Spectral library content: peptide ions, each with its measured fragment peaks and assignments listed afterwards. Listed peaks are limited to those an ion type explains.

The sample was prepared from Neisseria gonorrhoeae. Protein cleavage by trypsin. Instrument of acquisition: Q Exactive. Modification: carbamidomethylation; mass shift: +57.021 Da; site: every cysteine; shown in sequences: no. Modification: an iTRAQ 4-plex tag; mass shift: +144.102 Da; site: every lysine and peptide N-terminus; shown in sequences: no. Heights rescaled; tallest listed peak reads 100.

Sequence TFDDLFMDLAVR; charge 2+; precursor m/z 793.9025
120.081		40 F immonium
145.109		22 intact tag
175.119		30 y1
218.162		28 a1
246.157		20 b1
458.312		68 y4
508.253		34 b3
623.279		61 b4
704.377		13 y6
736.361		33 b5
851.441		27 y7
883.432		21 b6
964.530		60 y8
1079.556		33 y9
1129.498		22 b8
1194.583		42 y10
1341.653		55 y11
1586.797		100 precursor
Posterior probability: 99%

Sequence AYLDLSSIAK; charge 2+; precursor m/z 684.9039
136.076		13 Y immonium
145.109		39 intact tag
188.151		29 a1
201.123		7 LS internal
216.146		42 b1
229.117		8 LD internal
291.215		75 y1
351.214		11 a2
362.252		66 y2
379.209		45 b2
464.300		17 a3
475.337		14 y3
492.295		28 b3
562.367		19 y4
607.321		100 b4
649.402		38 y5
720.403		17 b5
762.484		40 y6
789.421		8 b6-H2O
807.437		7 b6
876.462		8 b7-H2O
877.510		40 y7
990.592		21 y8
1153.657		20 y9
1368.798		77 precursor
Posterior probability: 99%

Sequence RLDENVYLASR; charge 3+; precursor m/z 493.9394
136.076		35 Y immonium
145.109		19 intact tag
158.092		10 y1-NH3
175.119		23 y1
245.124		11 y2-NH3
316.161		9 y3-NH3
333.188		23 y3
446.272		43 y4
512.295		12 b3-NH3
529.324		69 b3
609.335		47 y5
658.366		25 b4
744.413		22 a5
755.380		19 b5-NH3
772.408		100 b5
Posterior probability: 99%

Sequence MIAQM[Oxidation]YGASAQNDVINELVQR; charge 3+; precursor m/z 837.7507
136.076		16 Y immonium
145.108		14 intact tag
175.119		14 y1
276.150		6 b1
389.234		7 b2
402.246		6 y3
460.270		12 b3
515.330		10 y4
588.331		26 b4
644.368		7 y5
735.364		35 b5
758.414		16 y6
871.499		33 y7
955.453		9 b7
970.574		11 y8
1026.479		12 b8
1085.591		7 y9
1199.647		10 y10
1327.687		9 y11
1595.827		13 y15-H2O
1613.841		100 y15
Posterior probability: 99%